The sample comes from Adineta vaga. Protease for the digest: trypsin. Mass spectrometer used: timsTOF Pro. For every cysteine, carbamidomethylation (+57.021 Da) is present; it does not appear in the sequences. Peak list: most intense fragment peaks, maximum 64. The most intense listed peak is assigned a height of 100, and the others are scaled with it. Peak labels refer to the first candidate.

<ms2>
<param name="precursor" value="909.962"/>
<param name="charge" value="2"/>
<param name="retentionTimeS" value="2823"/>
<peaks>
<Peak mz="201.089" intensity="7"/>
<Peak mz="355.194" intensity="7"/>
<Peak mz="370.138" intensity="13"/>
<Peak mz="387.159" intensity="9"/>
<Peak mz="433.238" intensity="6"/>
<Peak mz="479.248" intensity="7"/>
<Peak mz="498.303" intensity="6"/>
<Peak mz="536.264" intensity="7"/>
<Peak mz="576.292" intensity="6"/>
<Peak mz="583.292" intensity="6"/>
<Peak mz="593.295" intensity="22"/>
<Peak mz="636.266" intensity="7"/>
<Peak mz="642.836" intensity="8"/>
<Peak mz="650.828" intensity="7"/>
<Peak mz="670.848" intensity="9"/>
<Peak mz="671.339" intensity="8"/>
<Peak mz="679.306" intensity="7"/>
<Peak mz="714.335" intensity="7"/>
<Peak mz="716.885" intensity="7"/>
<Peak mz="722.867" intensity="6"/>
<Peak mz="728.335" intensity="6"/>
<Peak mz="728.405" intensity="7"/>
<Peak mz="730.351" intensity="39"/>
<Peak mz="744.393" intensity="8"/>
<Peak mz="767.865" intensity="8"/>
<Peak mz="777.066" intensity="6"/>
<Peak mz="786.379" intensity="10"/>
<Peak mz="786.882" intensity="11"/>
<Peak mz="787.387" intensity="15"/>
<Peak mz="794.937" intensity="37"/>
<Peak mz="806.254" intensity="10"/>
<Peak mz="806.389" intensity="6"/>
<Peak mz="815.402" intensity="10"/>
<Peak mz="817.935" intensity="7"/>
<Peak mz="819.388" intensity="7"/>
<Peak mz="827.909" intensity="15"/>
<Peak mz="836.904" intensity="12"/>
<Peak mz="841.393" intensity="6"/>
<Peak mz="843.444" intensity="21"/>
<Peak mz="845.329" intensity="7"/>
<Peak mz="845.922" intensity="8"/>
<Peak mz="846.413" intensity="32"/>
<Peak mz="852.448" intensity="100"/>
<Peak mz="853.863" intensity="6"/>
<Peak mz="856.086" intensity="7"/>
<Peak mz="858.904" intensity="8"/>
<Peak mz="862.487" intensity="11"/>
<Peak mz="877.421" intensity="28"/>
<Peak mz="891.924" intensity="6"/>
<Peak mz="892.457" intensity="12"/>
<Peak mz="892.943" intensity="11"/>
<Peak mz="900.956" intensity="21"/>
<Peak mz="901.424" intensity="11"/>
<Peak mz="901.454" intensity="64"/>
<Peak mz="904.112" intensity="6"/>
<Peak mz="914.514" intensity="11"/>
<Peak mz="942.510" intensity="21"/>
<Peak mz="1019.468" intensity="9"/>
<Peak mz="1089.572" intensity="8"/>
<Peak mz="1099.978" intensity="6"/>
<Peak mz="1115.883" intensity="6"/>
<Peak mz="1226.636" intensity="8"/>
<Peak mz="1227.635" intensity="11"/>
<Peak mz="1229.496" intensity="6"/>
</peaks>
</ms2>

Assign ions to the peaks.
m/z 479.248: y5
m/z 536.264: y6 +G
m/z 593.295: y7 +G
m/z 877.421: y9 +FH
m/z 716.885: y14^2+
m/z 794.937: y15^2+ +R
m/z 852.448: y16^2+ +D
m/z 387.159: b3 +DDR
m/z 583.292: b5 +PV
m/z 730.351: b6 +F
m/z 843.444: b7 +L
m/z 942.510: b8 +V
m/z 1089.572: b9 +F
m/z 1226.636: b10 +H
m/z 670.848: b12^2+ +GG
m/z 786.379: b15^2+ +SGS
m/z 836.904: b16^2+ +T
m/z 370.138: b3-NH3
m/z 827.909: b16-H2O^2+
m/z 914.514: a8
m/z 900.956: parent-H2O^2+
m/z 901.454: parent-NH3^2+
m/z 786.882: b15^2+ 13C
m/z 787.387: b15^2+ 13C2
m/z 1227.635: b10 13C

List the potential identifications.
DDRPVFLVFHGGSGSTK
Certainty: 99%